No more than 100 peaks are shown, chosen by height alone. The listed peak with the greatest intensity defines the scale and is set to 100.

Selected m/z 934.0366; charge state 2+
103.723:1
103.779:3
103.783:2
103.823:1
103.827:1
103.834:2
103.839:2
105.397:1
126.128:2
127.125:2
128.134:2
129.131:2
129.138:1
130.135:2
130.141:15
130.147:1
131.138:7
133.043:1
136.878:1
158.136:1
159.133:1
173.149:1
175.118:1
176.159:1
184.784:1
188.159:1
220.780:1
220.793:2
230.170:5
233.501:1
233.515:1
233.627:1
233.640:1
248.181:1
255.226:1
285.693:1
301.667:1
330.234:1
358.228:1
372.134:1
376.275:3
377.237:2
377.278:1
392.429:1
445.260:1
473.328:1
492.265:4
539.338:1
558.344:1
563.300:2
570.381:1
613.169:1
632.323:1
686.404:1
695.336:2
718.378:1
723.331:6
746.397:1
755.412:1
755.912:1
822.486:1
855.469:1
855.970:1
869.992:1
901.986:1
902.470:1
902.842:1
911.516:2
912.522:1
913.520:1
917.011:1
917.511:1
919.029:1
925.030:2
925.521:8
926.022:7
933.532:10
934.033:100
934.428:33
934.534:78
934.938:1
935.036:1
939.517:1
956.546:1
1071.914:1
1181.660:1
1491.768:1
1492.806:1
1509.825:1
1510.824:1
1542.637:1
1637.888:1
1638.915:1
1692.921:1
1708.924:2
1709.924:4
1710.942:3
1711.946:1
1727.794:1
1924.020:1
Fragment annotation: 376.275 is y1, 539.338 is y2, 911.516 is y5, 1509.825 is y10, 358.228 is b1, 445.260 is b2, 558.344 is b3, 686.404 is b4, 956.546 is b6, 1181.660 is b8, 746.397 is b10^2+, 1492.806 is y10-17, 939.517 is b6-17, 330.234 is a1, 925.030 is prec-18^2+, 925.521 is prec-17^2+, 934.033 is prec^2+, 230.170 is cleaved tag, 126.128 is reporter ion, 127.125 is reporter ion, 128.134 is reporter ion, 129.131 is reporter ion, 129.138 is reporter ion, 130.135 is reporter ion, 130.141 is reporter ion, 130.147 is reporter ion, 131.138 is reporter ion, 377.278 is y1 M+1, 912.522 is y5 M+1, 913.520 is y5 M+2, 926.022 is prec-17^2+ M+1, 934.534 is prec^2+ M+1, 935.036 is prec^2+ M+2, 1510.824 is y10 M+1
Suggested sequence: (tmt)-QSLQNRPQFYK(tmt)
Probability: 99%
Mass error: +3.7 ppm; Explained intensity: 70%; Backbone bonds with an ion: 8 of 10; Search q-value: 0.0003; Neutral mass: 1866.059 Da; Order not fixed by the main ion series: N5-R6, P7-Q8

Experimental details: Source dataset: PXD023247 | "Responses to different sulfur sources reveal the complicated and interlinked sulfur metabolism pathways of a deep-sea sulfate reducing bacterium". Sample: Oceanidesulfovibrio marinus. Conditions of this sample: run type: fraction series; strain: CS1; material: cells. The digestion used trypsin. How were the spectra acquired? On Q Exactive Plus, using HCD.